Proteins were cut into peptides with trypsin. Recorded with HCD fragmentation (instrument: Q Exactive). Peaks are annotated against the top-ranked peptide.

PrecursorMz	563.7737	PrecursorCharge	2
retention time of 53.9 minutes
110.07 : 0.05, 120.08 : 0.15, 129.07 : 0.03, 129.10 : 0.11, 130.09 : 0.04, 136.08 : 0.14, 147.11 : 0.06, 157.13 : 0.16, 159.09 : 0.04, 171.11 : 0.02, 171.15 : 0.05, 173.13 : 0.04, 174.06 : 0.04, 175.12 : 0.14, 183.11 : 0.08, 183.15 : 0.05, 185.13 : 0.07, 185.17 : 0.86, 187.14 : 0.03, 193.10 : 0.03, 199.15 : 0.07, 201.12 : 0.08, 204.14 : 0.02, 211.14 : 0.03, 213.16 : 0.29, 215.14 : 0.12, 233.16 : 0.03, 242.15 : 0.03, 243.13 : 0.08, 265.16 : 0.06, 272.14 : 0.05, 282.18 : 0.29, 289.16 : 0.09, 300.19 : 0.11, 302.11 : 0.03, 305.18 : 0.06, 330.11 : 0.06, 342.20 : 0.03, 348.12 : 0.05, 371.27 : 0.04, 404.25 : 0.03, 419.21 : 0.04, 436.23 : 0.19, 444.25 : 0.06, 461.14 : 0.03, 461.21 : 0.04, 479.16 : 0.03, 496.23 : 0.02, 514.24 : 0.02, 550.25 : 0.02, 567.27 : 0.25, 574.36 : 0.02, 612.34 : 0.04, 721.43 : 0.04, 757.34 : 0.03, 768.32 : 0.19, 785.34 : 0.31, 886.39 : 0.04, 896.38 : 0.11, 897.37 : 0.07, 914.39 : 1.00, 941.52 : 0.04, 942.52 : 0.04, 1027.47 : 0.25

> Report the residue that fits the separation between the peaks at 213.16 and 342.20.
Delta = 129.04; match: glutamate (E) (residue mass 129.04).

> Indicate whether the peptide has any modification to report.
Yes, the peptide is modified: dioxidation on W4.

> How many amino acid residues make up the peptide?
It contains 8 residues.

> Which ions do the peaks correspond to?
[(175.12, "y1 +R"), (289.16, "y2 +N"), (436.23, "y3 +F"), (567.27, "y4 +M"), (785.34, "y5 +W(+31.99)"), (914.39, "y6 +E"), (1027.47, "y7 +L"), (514.24, "y7++"), (213.16, "b2 +VL"), (342.20, "b3 +E"), (272.14, "y2-NH3"), (419.21, "y3-NH3"), (550.25, "y4-NH3"), (768.32, "y5-NH3"), (896.38, "y6-H2O"), (897.37, "y6-NH3"), (185.17, "a2"), (215.14, "int(LE-CO)"), (243.13, "int(LE)"), (330.11, "int(EW(+31.99)-H2O)"), (348.12, "int(EW(+31.99))"), (479.16, "int(EW(+31.99)M)"), (120.08, "imm(F)"), (159.09, "imm(W)")]

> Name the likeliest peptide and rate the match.
VLEW(+31.99)MFNR, probability 90%

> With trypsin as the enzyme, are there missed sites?
Count: 0.

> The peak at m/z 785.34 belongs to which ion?
m/z 785.34 corresponds to y5, i.e. the last 5 residues (WMFNR), charge 1+.

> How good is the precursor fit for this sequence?
Calculated m/z: 563.7711; error: +4.6 ppm.